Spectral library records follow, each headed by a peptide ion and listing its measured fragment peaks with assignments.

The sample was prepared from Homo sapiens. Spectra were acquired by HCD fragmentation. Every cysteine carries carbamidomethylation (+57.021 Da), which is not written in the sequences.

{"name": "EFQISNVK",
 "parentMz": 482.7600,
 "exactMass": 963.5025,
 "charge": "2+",
 "mzs": [110.072,120.082,129.067,129.103,130.087,136.076,147.113,175.120,186.092,186.125,197.130,199.181,202.083,231.114,241.098,246.182,249.124,256.131,259.109,276.136,301.152,315.168,335.699,343.199,360.226,386.241,387.168,425.215,426.200,430.230,447.258,459.267,524.284,525.267,560.264,560.342,611.339,670.393,671.376,688.401],
 "intensities": [525,4736,648,2441,1710,560,2624,820,1887,662,1723,1946,3388,9896,522,2391,3271,535,3933,1645,1081,1141,1620,911,1280,908,5966,676,728,662,9999,723,532,929,623,5673,683,594,3376,1306],
 "label": ["","immonium F","","y1-H2O","y1-NH3","","y1","","","","","","int(SN)","","","y2","a2","","b2-H2O","int(FQ)","int(SNV)","int(ISN)","y6-H2O 2+","y3-NH3","y3","","b3-H2O","","","y4-NH3","y4","","","","","y5","","y6-H2O","y6-NH3","y6"]}
Est. probability: 99%